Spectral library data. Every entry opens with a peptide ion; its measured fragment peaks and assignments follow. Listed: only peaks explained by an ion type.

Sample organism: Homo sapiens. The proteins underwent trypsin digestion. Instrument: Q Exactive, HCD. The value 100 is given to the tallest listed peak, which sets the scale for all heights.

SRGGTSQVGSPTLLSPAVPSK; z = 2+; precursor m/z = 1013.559
331.200	100.0 [y3]
1695.927	40.0 [b18]
1428.758	22.9 [b15]
1667.928	20.8 [a18]
598.359	17.1 [y6]
1341.715	16.3 [b14]
234.146	14.1 [y2]
917.444	11.9 [b10]
147.114	11.0 [y1]
169.098	10.8 [int(PA)]
313.189	10.3 [y3-H2O]
185.094	9.0 [int(SP)]
773.398	8.6 [b8]
685.392	8.0 [y7]
430.269	7.3 [y4]
256.130	7.2 [int(SPA)]
1228.626	7.1 [b13]
268.167	6.8 [int(PAV)]
671.362	6.7 [b14++]
1597.855	5.6 [b17 isotope]
614.821	5.5 [b13++]
705.870	5.4 [b15-H2O++]
1596.840	5.1 [b17]
129.103	4.2 [y1-H2O]
216.136	3.1 [y2-H2O]
714.881	3.1 [b15++]
605.812	2.9 [b13-H2O++]
798.928	2.9 [b17++]
1200.636	2.8 [a13]
662.362	2.6 [b14-H2O++]
674.331	2.6 [b7]
558.275	2.5 [b12++]
1109.669	2.5 [y11]
763.401	2.4 [b16++]
889.453	2.3 [a10]
1313.730	2.2 [a14]
157.098	2.2 [int(VG)]
1004.542	2.1 [prec-H2O++]
130.087	2.1 [y1-NH3]
Confidence: confident, 99%

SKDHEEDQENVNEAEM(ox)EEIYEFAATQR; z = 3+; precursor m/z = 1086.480
985.481	100.0 [y8]
822.418	46.6 [y7]
693.372	46.1 [y6]
475.265	35.8 [y4]
546.304	34.3 [y5]
1227.615	26.4 [y10]
404.229	23.9 [y3]
1311.548	19.0 [b11]
1356.652	17.1 [y11]
244.096	14.3 [int(DQ)]
1212.487	13.8 [b10]
841.342	13.7 [b7]
175.120	11.9 [y1]
277.088	11.1 [int(EM(ox))]
969.401	11.0 [b8]
406.130	10.9 [int(EM(ox)E)]
726.313	10.8 [b6]
606.745	8.7 [b10++]
597.265	8.3 [b5]
303.180	8.2 [y2]
777.826	8.2 [b13++]
1625.696	8.2 [b14]
877.866	5.3 [b15++]
1425.584	5.2 [b12]
259.076	5.2 [int(EM(ox)-H2O)]
804.833	5.1 [b14-NH3++]
1081.426	4.0 [b9-NH3]
1568.729	3.9 [y13-CH4SO]
1136.984	3.9 [b19++]
388.120	3.8 [int(EM(ox)E-H2O)]
1294.537	3.7 [b11-NH3]
468.227	3.5 [b4]
1554.636	3.4 [b13]
348.127	3.4 [int(AEM(ox))]
477.167	3.3 [int(EAEM(ox))]
315.132	3.3 [int(NEA)]
Confidence: confident, 99%

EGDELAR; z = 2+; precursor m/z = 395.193
246.158	100.0 [y2]
359.243	64.5 [y3]
175.120	52.9 [y1]
470.276	38.4 [y4-H2O]
488.285	28.8 [y4]
245.079	27.1 [int(DE)]
169.062	26.0 [b2-H2O]
159.078	25.0 [a2]
284.089	20.4 [b3-H2O]
603.314	15.4 [y5]
229.131	15.1 [y2-NH3]
660.333	12.3 [y6]
158.094	9.1 [y1-NH3]
217.084	7.2 [int(DE-CO)]
413.133	5.8 [b4-H2O]
173.057	5.7 [int(GD)]
302.100	3.2 [b3]
293.155	3.0 [y5-H2O++]
228.148	2.0 [y2-H2O]
Confidence: confident, 99%